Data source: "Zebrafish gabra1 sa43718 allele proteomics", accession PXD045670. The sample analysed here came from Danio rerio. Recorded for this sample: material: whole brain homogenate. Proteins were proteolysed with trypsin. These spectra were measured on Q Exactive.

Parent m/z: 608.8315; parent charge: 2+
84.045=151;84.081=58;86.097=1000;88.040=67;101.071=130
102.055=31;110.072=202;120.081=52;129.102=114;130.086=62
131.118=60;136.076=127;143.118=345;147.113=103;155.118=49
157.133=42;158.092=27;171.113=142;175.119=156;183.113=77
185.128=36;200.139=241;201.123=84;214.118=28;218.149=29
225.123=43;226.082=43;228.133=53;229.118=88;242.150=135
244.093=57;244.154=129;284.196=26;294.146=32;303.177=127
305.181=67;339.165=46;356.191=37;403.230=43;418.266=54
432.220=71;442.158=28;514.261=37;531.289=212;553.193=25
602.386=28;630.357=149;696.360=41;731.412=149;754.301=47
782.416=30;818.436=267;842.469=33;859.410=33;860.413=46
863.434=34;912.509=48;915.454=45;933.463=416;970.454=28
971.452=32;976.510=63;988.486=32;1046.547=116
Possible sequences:
* GIIDSTVVEQR, probability 0.99
Mods: none
Molecular formula: C51H89N15O19
Precursor error: +2.1 ppm
Matched intensity: 59%
Backbone bonds with an ion: 8 of 10
Precursor neutral mass: 1215.648 Da
Order taken from the database: G1-I2, S5-T6
What each peak is:
86.10: L/I immonium
933.46: y8+
143.12: a2+
818.44: y7+
531.29: y4+
175.12: y1+
84.05: E-H2O immonium
630.36: y5+
171.11: b2+
101.07: Q immonium
303.18: y2+
1046.55: y9+
229.12: int ID
201.12: int TV
183.11: int TV-H2O
432.22: y3+
88.04: D immonium
915.45: y8-H2O+
514.26: y4-NH3+
102.06: E immonium
158.09: y1-NH3+
284.20: b3+